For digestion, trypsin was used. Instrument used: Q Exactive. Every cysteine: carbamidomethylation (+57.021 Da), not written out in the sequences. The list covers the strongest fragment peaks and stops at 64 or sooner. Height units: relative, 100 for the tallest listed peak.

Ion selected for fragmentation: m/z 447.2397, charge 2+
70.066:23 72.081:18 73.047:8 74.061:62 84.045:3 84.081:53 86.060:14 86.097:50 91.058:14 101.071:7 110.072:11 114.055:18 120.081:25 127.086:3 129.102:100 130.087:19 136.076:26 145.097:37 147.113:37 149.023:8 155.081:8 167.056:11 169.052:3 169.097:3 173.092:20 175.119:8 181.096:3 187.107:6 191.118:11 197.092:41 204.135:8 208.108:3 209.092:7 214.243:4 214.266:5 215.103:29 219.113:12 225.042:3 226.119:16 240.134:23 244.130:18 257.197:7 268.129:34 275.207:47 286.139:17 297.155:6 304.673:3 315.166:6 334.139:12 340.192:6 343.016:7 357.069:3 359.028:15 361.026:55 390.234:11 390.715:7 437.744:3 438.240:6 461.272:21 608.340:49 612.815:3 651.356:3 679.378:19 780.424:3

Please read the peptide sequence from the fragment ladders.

A neutral mass of 892.465 Da follows from the precursor at m/z 447.2397 with charge 2+.

The y ions, taken from the C-terminus, build up from water plus a proton (19.018):
y1 147.113: +128.095 = K
y2 275.207: +128.094 = K
y3 390.234: +115.027 = D
y4 461.272: +71.038 = A
y5 608.340: +147.068 = F
y6 679.378: +71.038 = A
y7 780.424: +101.046 = T
From: last y ion; to: whole peptide (MH+); difference: 113.05 = A with the terminal +42.01

Start at 1.007 (a proton) and follow the b series from the N-terminus:
b1 114.055: +113.048 = A with the terminal +42.01
b2 215.103: +101.048 = T
b3 286.139: +71.036 = A

It matches [Acetyl]-ATAFADKK, which is 892.465 Da by calculation.

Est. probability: 0.99
Peak labels: 147.113 = y1 | 275.207 = y2 | 390.234 = y3 | 461.272 = y4 | 608.340 = y5 | 304.673 = y5++ | 679.378 = y6 | 340.192 = y6++ | 780.424 = y7 | 390.715 = y7++ | 114.055 = b1 | 215.103 = b2 | 286.139 = b3 | 129.102 = y1-H2O | 130.087 = y1-NH3 | 257.197 = y2-H2O | 197.092 = b2-H2O | 268.129 = b3-H2O | 86.060 = a1 | 187.107 = a2 | 315.166 = int. ADK | 334.139 = int. FAD | 74.061 = T immonium | 84.081 = K-NH3 immonium | 120.081 = F immonium